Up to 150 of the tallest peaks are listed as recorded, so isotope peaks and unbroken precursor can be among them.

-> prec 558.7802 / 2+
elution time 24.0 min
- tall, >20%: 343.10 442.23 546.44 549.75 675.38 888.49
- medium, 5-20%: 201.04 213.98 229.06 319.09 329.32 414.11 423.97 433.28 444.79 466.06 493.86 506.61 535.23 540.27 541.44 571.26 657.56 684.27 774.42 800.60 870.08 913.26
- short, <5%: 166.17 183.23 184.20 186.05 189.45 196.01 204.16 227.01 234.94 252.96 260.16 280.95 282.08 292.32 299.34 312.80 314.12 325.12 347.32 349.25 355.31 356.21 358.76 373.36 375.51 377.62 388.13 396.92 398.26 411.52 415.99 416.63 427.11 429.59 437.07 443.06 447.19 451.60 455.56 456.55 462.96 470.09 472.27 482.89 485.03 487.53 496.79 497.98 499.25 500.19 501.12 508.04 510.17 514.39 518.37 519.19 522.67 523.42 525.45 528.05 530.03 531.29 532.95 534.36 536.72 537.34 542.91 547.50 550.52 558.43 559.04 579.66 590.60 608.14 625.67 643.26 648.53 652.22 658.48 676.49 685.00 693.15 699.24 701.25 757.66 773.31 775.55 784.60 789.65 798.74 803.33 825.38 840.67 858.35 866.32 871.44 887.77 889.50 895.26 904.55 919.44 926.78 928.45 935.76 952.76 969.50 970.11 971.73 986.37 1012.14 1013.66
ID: DINVELNDGK
Chance of being right: 0.99
PTMs: none; Theoretical neutral mass: 1115.5459 Da; Error: -0.0 ppm; Matched intensity: 59%; Species: Anaerotignum neopropionicum; Order not shown by the fragments: D1-I2, D8-K10
Labelled peaks:
201.04: a2
229.06: b2
319.09: y3
325.12: b3-H2O
343.10: b3
433.28: y4
442.23: b4
443.06: b4+i
444.79: y8(2+)
546.44: y5
547.50: y5+i
549.75: p-H2O(2+)
571.26: b5
675.38: y6
676.49: y6+i
684.27: b6
774.42: y7
775.55: y7+i
871.44: y8-NH3
888.49: y8
889.50: y8+i

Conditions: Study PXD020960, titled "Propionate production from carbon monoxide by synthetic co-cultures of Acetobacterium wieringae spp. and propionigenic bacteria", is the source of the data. Species listed for the study: Acetobacterium wieringae and Anaerotignum neopropionicum DSM 3847. Sample details: strain: Acetobacterium wieringae strain JM + Anaerotignum neopropionicum DSM 3847; material: cell pellet; treatment: carbon monoxide with 20 mM acetate; medium: basal medium with 1 mM formate, 0.1 g/L yeast extract, 20 mM acetate, CO/N2/CO2 (50:30:20) headspace; time: day 15; extract: SDS lysate, in-gel trypsin digest; fraction: gel slice 4. Digestion protease: trypsin. Fragmentation by CID; spectra measured on LTQ Orbitrap. Fragment m/z values are accurate only to about 0.5.